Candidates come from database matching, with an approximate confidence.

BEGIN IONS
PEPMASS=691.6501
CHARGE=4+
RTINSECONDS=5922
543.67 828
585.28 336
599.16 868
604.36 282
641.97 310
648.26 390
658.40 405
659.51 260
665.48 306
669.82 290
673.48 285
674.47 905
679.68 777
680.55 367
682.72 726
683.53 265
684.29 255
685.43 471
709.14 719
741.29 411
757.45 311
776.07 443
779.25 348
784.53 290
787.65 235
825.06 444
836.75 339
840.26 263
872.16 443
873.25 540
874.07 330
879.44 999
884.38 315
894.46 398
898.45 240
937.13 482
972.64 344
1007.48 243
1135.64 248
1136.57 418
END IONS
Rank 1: KQLVEIEKVVLHPN[Deamidated]YSQVDIGLIK - more likely than not; alternatively KQLVEIEKVVLHPNYSQVDIGLIK via the M+1 peak - less likely; alternatively KQLVEIEKVVLHPNYSQ[Deamidated]VDIGLIK - less likely
Organism: Homo sapiens
Observed mass: 2762.571 Da
Peak annotations, assuming the first: 543.67 is y5 or b14^3; 658.40 is y6; 669.82 is b17^3; 674.47 is y12^2; 685.43 is y18^3; 709.14 is b12^2; 741.29 is b19^3; 757.45 is y7; 836.75 is y22^3; 840.26 is y15-H2O^2 or b7; 879.44 is y23^3; 898.45 is y16^2; 972.64 is y9; 1135.64 is y10

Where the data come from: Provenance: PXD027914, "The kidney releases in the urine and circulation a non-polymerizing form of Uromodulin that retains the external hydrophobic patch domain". The sample material stems from Homo sapiens. Conditions of this sample: method: Orbitrap Fusion Lumos, trypsin digest, CID. For digestion, trypsin was used. Spectra were acquired by CID fragmentation. The fragment scans are low resolution (about ±0.5 m/z).